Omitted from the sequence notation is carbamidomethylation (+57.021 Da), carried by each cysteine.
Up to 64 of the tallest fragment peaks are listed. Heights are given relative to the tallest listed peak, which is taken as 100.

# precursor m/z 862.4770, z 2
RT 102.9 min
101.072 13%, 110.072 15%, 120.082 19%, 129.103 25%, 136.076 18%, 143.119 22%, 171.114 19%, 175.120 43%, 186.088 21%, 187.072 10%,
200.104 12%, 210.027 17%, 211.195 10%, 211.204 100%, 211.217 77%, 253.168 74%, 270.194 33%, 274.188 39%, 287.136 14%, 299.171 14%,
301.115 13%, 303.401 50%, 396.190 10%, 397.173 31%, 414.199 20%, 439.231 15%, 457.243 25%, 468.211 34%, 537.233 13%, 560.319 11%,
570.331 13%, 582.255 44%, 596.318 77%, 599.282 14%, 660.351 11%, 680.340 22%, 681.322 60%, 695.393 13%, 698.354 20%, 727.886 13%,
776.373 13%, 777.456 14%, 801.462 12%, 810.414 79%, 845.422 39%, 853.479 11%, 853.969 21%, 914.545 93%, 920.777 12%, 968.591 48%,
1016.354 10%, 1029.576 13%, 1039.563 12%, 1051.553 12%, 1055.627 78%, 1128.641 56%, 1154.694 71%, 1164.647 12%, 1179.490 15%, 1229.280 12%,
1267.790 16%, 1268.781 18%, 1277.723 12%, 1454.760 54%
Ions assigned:
y_1	175.120
y_5	560.319
y_7	801.462
y_8	914.545
y_9	1029.576
y_10	1128.641
y_13	1454.760
y_13++	727.886
b_2	270.194
b_5	596.318
b_6	695.393
b_7	810.414
b_9	1051.553
b_10	1164.647
b_11	1277.723
b_2-NH3	253.168
p-H2O++	853.479
p-NH3++	853.969
internal LAN	299.171
imm. Q	101.072
Potential peptides:
#1 LRPNDVDIQLLANSR	0.99
Formula: C73H126N24O24 | Mass error: +1.0 ppm | Share of listed intensity explained: 36% | Measured neutral mass: 1722.939 Da

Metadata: The material is from Drosophila melanogaster. The study maps mitochondrial protein methylation in Drosophila larvae using stable isotope labelling of amino acids in flies (methyl-SILAF) on holidic food. These runs appear to test whether folate species contribute methyl groups to proteins: larvae were fed heavy-labelled serine and total lysates were compared with a background run. Digested with trypsin. These are HCD spectra.